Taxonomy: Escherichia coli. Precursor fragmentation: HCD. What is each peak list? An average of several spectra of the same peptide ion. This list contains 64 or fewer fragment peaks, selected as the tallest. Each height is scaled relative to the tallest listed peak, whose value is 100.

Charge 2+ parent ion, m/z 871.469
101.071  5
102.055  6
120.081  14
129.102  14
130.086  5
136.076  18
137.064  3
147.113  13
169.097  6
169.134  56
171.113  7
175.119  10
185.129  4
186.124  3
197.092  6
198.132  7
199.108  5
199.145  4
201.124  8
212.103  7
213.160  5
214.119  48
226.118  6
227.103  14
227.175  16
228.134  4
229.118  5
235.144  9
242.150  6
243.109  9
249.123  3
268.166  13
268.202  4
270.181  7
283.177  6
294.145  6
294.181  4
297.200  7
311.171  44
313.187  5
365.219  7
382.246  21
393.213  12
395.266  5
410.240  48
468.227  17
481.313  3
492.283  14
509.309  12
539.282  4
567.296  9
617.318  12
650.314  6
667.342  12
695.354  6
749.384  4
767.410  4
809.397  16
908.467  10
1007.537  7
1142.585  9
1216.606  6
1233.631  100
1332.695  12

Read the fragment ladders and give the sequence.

Precursor m/z 871.469, charge 2+, neutral mass 1740.923 Da.

y ions read from the C-terminal end; the starting point is water plus a proton (19.018):
y1 147.113: +128.095 = K
y2 294.181: +147.068 = F
y 468.227: +174.046 = a mass that would fit A + C, or S + S
y 567.296: +99.069 = V
y 695.354: +128.058 = Q
y 809.397: +114.043 = N
y 908.467: +99.070 = V
y 1007.537: +99.070 = V
y 1233.631: +226.094 = a mass that would fit E + P
y 1332.695: +99.064 = V
Whole peptide (MH+) minus the last y ion: 409.24 = an unresolved gap

b ladder from the N-terminus, baseline proton = 1.007:
b2 214.119: +213.112 = a mass that would fit G + R, or N + V
b3 311.171: +97.052 = P
b4 410.240: +99.069 = V
b5 509.309: +99.069 = V

Sequence with mass gaps: [213.112 Da]PVV[226.094 Da]VVNQV[174.046 Da]FK.

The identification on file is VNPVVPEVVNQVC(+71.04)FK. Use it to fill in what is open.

213.112 = VN (calculated 213.111)
226.094 = PE (calculated 226.095)
174.046 = C(+71.04) (calculated 174.046)
Calculated mass 1740.923 Da; observed 1740.923 Da.

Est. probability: 99%
Matched peaks: imm. Q (101.07); imm. E (102.06); imm. F (120.08); y1-H2O (129.10); y1-NH3 (130.09); y1 (147.11); a2 (186.12); b2-NH3 (197.09); int PE-CO (199.11); int VV (199.15); int EV-CO (201.12); int NP (212.10); b2 (214.12); int PE (227.10); int QV (228.13); int EV (229.12); int NQ (243.11); a3 (283.18); b3-NH3 (294.15); y2 (294.18); b3 (311.17); int VVN (313.19); a4 (382.25); b4-NH3 (393.21); b4 (410.24); y3 (468.23); a5 (481.31); b5-NH3 (492.28); b5 (509.31); int PEVVN (539.28); y4 (567.30); y10^2 (617.32); int PEVVNQ (667.34); y5 (695.35); y6 (809.40); y7 (908.47); y8 (1007.54); y10-NH3 (1216.61); y10 (1233.63); y11 (1332.70)